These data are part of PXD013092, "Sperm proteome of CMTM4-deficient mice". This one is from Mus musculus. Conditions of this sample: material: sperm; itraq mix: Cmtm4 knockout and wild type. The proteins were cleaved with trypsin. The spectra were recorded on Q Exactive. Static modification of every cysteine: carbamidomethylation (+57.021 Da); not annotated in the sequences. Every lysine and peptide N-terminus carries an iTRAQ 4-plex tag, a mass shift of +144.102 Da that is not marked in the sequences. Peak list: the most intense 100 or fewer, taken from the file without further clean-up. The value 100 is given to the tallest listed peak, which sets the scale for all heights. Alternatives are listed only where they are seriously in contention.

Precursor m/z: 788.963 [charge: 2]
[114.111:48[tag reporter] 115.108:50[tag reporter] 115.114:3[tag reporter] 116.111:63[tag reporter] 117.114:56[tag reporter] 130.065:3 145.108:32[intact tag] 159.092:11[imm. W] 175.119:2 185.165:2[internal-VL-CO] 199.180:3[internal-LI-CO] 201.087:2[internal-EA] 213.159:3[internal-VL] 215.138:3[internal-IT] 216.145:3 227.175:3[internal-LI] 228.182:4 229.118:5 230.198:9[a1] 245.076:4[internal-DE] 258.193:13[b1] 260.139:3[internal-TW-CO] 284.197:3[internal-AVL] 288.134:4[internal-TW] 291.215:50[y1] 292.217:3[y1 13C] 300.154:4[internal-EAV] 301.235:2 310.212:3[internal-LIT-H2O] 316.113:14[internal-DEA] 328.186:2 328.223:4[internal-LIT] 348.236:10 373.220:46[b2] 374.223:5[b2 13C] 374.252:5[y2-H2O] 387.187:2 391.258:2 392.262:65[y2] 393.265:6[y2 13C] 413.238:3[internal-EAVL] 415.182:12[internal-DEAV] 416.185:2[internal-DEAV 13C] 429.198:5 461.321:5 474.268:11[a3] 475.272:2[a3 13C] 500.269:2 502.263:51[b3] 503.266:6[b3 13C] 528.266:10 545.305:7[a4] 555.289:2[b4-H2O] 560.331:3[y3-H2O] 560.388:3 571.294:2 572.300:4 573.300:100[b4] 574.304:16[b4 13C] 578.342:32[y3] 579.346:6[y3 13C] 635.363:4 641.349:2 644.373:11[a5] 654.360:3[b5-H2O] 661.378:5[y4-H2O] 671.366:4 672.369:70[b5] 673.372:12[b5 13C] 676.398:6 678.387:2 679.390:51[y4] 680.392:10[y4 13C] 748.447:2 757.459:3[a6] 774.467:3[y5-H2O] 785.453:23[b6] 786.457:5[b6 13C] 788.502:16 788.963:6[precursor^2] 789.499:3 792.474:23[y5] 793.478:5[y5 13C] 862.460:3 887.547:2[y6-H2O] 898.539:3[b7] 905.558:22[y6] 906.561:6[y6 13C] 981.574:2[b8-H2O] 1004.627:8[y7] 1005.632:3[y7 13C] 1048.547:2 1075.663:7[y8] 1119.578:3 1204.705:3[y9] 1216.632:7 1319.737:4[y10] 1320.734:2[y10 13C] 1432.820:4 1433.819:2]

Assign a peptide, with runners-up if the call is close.
IDEAVLITWTK
Probability: 99%
Lower-ranked matches: -

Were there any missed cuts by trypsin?
The peptide contains none.

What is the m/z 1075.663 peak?
The signal at m/z 1075.663 is annotated y8: the last 8 residues (AVLITWTK), charge 1+.

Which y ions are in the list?
y1, y2, y3, y4, y5, y6, y7, y8, y9 and y10.

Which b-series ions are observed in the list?
b1, b2, b3, b4, b5, b6 and b7.